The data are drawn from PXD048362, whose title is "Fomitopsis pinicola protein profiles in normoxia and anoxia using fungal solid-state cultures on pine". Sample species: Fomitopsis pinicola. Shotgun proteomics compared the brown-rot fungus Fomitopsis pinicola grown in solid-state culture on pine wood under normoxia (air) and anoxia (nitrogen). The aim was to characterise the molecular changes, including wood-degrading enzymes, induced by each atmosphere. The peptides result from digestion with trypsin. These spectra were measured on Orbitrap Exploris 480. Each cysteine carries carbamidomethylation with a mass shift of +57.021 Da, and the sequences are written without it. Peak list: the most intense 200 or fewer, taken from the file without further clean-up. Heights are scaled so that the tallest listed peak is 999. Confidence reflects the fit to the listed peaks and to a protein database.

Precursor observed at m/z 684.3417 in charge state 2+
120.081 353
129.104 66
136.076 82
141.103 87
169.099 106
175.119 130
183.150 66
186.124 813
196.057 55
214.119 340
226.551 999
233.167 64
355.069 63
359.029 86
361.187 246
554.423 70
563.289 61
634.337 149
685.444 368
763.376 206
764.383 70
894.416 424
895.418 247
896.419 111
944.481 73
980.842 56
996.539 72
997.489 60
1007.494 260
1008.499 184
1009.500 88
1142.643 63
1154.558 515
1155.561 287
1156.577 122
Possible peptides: {"NVFLMEATWTR": "99%"}
Modifications: none
Elemental formula: C62H94N16O17S
Theoretical neutral mass: 1366.6704 Da
Mass error: -1.1 ppm
Bonds covered: 7 of 10
Source protein: D-xylose 1-dehydrogenase (NADP(+), D-xylono-1,5-lactone-forming) (FOMPIDRAFT_153473, S8G5G5)
Residues the ladder does not order: N1-V2, T8-T10
Identified fragments: 120.081 Imm-F, 175.119 y1, 186.124 a2, 214.119 b2, 361.187 b3, 563.289 y4, 634.337 y5, 763.376 y6, 764.383 y6 isotope, 894.416 y7, 895.418 y7 isotope, 896.419 y7 2nd isotope, 1007.494 y8, 1008.499 y8 isotope, 1009.500 y8 2nd isotope, 1154.558 y9, 1155.561 y9 isotope